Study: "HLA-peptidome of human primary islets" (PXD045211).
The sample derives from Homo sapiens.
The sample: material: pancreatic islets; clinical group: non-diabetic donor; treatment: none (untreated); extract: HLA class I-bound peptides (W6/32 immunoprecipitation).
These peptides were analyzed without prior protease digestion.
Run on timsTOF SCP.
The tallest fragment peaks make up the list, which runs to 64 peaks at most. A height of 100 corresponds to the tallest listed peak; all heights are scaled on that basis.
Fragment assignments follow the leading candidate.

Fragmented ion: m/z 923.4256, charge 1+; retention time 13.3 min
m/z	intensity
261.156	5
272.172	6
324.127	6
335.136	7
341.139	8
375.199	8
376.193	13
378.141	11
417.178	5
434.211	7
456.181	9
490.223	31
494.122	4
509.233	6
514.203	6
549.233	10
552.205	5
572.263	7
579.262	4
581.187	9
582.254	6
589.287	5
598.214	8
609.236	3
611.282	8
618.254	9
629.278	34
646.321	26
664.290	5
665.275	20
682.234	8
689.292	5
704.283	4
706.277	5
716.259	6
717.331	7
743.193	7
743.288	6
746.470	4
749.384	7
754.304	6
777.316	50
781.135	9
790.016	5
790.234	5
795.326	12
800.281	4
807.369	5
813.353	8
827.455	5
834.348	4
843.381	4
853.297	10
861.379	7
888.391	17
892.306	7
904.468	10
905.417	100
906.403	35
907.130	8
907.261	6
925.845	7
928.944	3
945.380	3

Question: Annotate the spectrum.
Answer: y(2) = 261.156, y(3) = 375.199, y(4) = 490.223, y(5) = 589.287, y(6) = 646.321, b(3) = 335.136, b(4) = 434.211, b(5) = 549.233, b(7) = 777.316, y(5)-NH3 = 572.263, y(6)-NH3 = 629.278, b(4)-NH3 = 417.178, precursor-H2O = 905.417, precursor-NH3 = 906.403

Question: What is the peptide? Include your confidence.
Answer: YNGVDNNK, probability 99%

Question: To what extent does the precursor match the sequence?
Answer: Since the calculated m/z is 923.4217, the error works out to +4.2 ppm.